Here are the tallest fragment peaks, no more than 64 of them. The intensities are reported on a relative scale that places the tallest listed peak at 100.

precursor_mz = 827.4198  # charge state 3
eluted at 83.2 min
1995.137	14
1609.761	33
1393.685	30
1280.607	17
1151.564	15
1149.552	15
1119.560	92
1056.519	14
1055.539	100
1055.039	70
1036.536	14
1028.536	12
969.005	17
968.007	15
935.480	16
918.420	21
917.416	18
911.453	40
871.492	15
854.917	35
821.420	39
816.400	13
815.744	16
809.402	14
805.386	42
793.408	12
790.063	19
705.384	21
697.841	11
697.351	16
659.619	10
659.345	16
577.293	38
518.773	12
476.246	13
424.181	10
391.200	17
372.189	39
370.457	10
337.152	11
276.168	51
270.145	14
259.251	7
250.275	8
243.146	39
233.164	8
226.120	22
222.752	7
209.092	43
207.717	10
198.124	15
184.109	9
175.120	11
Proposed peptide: NKESSLLVSELEDTTEKTAETR, probability 99%
Modified residues: none
Formula: C102H174N28O43
Monoisotopic mass: 2479.2290 Da
Precursor mass error: +3.5 ppm
From protein: Kinesin-like protein KIF14 (KIF14, Q15058)
Protein positions: 97-118
Taxon: Homo sapiens
Residues the ladder does not order: N1-K2, S9-E10, T15-E16, A19-E20
Ion assignments: 175.120 -> y1+, 276.168 -> y2+, 476.246 -> y4+, 577.293 -> y5+, 705.384 -> y6+, 935.480 -> y8+, 1036.536 -> y9+, 518.773 -> y9++, 1151.564 -> y10+, 1280.607 -> y11+, 1393.685 -> y12+, 697.351 -> y12++, 1609.761 -> y14+, 805.386 -> y14++, 854.917 -> y15++, 911.453 -> y16++, 968.007 -> y17++, 1055.039 -> y19++, 1119.560 -> y20++, 243.146 -> b2+, 372.189 -> b3+, 659.345 -> b6+, 871.492 -> b8+, 226.120 -> b2-NH3+, 821.420 -> precursor-H2O+++, 1055.539 -> y19++ iso1

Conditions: Species: Homo sapiens. Conditions of this sample: treatment: SP1 motif DNA; method: label-free; reduction/alkylation: TCEP and MMTS. enzyme=trypsin. Method used for fragmentation: HCD.